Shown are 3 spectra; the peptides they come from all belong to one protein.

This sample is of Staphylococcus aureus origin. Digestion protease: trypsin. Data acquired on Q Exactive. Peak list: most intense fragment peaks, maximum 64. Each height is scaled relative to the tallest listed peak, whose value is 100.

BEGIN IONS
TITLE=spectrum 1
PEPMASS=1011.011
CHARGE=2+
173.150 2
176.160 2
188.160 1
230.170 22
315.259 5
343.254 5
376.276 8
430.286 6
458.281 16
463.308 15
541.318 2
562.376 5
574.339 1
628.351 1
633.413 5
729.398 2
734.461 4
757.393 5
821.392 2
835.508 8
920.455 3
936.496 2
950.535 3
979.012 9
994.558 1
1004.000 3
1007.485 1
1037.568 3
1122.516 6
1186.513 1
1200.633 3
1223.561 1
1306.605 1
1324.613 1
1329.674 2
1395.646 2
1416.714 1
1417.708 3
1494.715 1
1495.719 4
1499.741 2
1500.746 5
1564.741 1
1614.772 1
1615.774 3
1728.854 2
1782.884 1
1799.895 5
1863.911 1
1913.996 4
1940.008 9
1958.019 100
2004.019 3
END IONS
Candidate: (tmt)-LDM(ox)SEYSDTTAVSK(tmt) (0.99)
Labelled peaks:
230.17	whole tag
315.26	a1
343.25	b1
376.28	y1
430.29	a2
458.28	b2
463.31	y2
541.32	b3-64
562.38	y3
628.35	b4-64
633.41	y4
734.46	y5
757.39	b5-64
821.39	b5
835.51	y6
920.46	b6-64
950.54	y7
979.01	precursor-64^2+
1007.49	b7-64
1037.57	y8
1122.52	b8-64
1186.51	b8
1200.63	y9
1223.56	b9-64
1324.61	b10-64
1329.67	y10
1395.65	b11-64
1416.71	y11
1494.72	b12-64
1499.74	y12-64
1614.77	y13-64

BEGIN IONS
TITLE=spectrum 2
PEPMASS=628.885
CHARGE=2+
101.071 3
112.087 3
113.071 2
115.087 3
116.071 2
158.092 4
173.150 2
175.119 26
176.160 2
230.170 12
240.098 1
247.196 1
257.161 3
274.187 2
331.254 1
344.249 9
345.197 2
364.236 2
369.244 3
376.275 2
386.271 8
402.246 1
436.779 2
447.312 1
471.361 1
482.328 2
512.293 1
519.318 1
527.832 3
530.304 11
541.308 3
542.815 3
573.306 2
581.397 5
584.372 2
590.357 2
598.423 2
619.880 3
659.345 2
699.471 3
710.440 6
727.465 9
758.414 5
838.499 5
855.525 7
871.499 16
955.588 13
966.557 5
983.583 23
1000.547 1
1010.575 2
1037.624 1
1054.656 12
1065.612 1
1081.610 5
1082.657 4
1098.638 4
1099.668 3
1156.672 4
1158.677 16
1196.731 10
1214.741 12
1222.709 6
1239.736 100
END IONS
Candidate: (tmt)-RIVEQQVR (0.99)
Labelled peaks:
101.07	Q immonium
112.09	R-17 immonium
158.09	y1-17
175.12	y1
230.17	whole tag
257.16	y2-17
274.19	y2
364.24	b4^2+
386.27	b1
402.25	y3
471.36	a2
482.33	b2-17
512.29	y4-18
530.30	y4
581.40	b3-17
598.42	b3
619.88	precursor-18^2+
659.35	y5
699.47	a4
710.44	b4-17
727.47	b4
758.41	y6
838.50	b5-17
855.53	b5
871.50	y7
955.59	a6
966.56	b6-17
983.58	b6
1054.66	a7
1082.66	b7

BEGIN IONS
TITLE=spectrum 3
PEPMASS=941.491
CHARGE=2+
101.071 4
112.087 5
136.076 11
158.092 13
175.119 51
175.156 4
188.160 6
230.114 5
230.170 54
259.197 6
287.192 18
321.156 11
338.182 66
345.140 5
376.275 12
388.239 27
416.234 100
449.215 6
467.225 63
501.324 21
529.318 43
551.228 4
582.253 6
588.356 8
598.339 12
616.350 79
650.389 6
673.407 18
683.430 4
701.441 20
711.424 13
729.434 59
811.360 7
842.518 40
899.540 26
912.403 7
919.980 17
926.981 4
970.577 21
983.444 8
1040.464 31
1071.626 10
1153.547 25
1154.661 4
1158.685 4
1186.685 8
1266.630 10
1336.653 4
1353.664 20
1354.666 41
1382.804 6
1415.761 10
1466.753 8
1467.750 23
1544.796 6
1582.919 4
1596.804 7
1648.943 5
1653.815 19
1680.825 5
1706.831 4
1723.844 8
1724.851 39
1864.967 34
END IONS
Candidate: (tmt)-GEISIIGATTQDEYR (0.99)
Labelled peaks:
101.07	Q immonium
112.09	R-17 immonium
136.08	Y immonium
158.09	y1-17
175.12	y1
230.11	TQ internal
230.17	whole tag
259.20	a1
287.19	b1
321.16	y2-17
338.18	y2
345.14	TQD internal
388.24	a2
416.23	b2
449.22	y3-18
467.23	y3
501.32	a3
529.32	b3
582.25	y4
588.36	a4
598.34	b4-18
616.35	b4
701.44	a5
711.42	b5-18
729.43	b5
811.36	y6
842.52	b6
899.54	b7
912.40	y7
970.58	b8
983.44	y8
1040.46	y9
1071.63	b9
1153.55	y10
1154.66	b10-18
1266.63	y11
1353.66	y12
1415.76	b12
1466.75	y13
1544.80	b13

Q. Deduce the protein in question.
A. ATP-dependent Clp protease ATP-binding subunit ClpL (clpL, Q99R88).

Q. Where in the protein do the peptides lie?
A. GEISIIGATTQDEYR (228-242), LDMSEYSDTTAVSK (484-497), RIVEQQVR (664-671).

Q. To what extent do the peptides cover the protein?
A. 37 of 701 residues; coverage 5%.